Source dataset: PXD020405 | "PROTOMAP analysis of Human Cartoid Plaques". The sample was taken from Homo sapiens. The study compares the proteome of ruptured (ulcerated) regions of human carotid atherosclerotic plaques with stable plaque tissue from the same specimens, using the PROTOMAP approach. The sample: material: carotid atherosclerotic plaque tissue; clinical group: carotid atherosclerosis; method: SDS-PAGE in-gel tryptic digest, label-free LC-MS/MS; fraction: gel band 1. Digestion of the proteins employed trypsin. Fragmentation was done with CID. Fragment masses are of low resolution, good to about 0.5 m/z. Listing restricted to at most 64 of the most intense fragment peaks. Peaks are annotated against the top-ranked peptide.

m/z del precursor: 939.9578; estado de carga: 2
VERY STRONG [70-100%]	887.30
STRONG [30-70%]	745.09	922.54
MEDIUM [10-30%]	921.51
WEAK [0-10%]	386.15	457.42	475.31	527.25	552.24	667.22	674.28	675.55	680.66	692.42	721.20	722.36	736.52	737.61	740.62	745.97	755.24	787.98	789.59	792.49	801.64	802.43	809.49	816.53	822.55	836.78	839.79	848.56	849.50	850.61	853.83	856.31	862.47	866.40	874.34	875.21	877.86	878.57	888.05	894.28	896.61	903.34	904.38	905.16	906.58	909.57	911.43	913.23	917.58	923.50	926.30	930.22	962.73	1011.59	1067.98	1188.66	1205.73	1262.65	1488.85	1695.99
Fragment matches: none
Potential peptides: unassigned
Observed mass: 1877.901 Da